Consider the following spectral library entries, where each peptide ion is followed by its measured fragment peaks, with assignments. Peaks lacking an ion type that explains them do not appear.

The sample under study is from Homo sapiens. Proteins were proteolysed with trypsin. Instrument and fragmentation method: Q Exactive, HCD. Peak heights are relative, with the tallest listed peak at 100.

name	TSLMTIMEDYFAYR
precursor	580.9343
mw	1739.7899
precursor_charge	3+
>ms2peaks
120.080(100) (Imm-F)
136.075(82) (Imm-Y)
158.092(11) (y1-NH3)
161.092(7) (a2)
171.076(5) (b2-H2O)
175.118(28) (y1)
187.144(8) (int(TI-CO))
189.087(8) (b2)
197.127(10) (int(TI-H2O))
201.123(15) (int(SL))
207.112(14) (int(AY-CO))
215.084(5) (int(MT-H2O))
215.139(10) (int(TI))
233.096(6) (int(MT))
235.108(11) (int(AY))
245.076(6) (int(ED))
251.103(10) (int(DY-CO))
261.090(7) (int(ME))
279.097(5) (int(DY))
284.160(13) (b3-H2O)
302.172(8) (b3)
321.160(5) (y2-NH3)
338.182(13) (y2)
376.117(6) (int(MED))
409.219(29) (y3)
516.245(12) (b5-H2O)
556.286(45) (y4)
629.328(15) (b6-H2O)
647.343(8) (b6)
719.349(23) (y5)
834.379(24) (y6)
945.414(5) (y7-H2O)
963.413(16) (y7)
1022.463(8) (b9)
1094.464(7) (y8)
Confidence: almost certain, 99%

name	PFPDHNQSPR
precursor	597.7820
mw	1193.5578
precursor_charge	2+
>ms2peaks
110.071(31) (Imm-H)
112.086(20) (Imm-R-NH3)
120.080(33) (Imm-F)
157.107(5) (y1-H2O)
158.092(20) (y1-NH3)
175.118(100) (y1)
217.133(5) (a2)
245.125(10) (b2)
255.144(59) (y2-NH3)
272.171(29) (y2)
342.177(14) (b3)
359.201(12) (y3)
588.775(6) (parent-H2O^2)
589.272(16) (parent-NH3^2)
594.269(8) (b5)
601.303(9) (y5)
836.362(11) (b7)
Confidence: highly likely, 85%
Next best: PFPDHQNSPR [less likely, 10%]